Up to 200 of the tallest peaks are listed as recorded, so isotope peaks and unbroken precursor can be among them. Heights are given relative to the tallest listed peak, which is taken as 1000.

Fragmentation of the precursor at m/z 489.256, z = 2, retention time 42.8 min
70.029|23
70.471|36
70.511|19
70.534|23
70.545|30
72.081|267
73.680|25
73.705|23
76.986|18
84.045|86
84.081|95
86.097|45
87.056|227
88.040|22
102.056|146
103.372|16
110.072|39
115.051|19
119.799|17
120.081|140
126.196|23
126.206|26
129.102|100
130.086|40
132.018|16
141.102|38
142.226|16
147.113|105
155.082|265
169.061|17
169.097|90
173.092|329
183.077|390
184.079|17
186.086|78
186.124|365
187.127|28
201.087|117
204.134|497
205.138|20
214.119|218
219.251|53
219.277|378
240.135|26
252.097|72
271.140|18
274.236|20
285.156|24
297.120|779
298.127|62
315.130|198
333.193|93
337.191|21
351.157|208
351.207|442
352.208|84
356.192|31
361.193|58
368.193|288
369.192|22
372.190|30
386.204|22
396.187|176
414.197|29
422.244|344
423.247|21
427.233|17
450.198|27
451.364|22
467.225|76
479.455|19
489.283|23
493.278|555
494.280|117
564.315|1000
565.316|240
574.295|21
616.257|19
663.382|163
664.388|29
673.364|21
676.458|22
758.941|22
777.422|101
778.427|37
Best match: EANVAAAFGK
Conf.: very strong
Could also be: none in contention
Mods: none
Calculated mass: 976.4978 Da
Intensity explained: 77%
Bonds covered: 8 of 9
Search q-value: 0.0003
From protein: Dihydrolipoyl dehydrogenase (Dld, Q9VVL7)
Protein positions: 491-500
Taxon: Drosophila melanogaster
Order taken from the database: E1-A2
Explained peaks: [(564.315, "y6"), (297.120, "b3-H2O"), (493.278, "y5"), (204.134, "y2"), (351.207, "y3"), (183.077, "b2-H2O"), (186.124, "y2-H2O"), (422.244, "y4"), (173.092, "a2"), (72.081, "imm V"), (565.316, "y6 iso1"), (87.056, "imm N"), (214.119, "int. NV"), (315.130, "b3"), (396.187, "b4-H2O"), (663.382, "y7"), (102.056, "a1"), (120.081, "imm F"), (494.280, "y5 iso1"), (201.087, "b2"), (147.113, "y1"), (777.422, "y8"), (129.102, "y1-H2O"), (84.081, "imm K-NH3"), (333.193, "y3-H2O"), (84.045, "imm E-H2O"), (352.208, "y3 iso1"), (186.086, "int. AN"), (467.225, "b5-H2O"), (130.086, "y1-NH3"), (778.427, "y8 iso1"), (356.192, "int. ANVA"), (414.197, "b4"), (664.388, "y7 iso1"), (187.127, "y2-H2O iso1"), (285.156, "int. ANV"), (386.204, "a4"), (423.247, "y4 iso1"), (205.138, "y2 iso1"), (184.079, "b2-H2O iso1")]

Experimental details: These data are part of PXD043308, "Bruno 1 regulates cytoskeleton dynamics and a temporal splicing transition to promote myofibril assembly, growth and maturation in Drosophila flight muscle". The sample analysed here came from Drosophila melanogaster. The sample: material: flight muscle. Proteins were proteolysed with trypsin. Spectra from Q Exactive HF, fragmentation method HCD.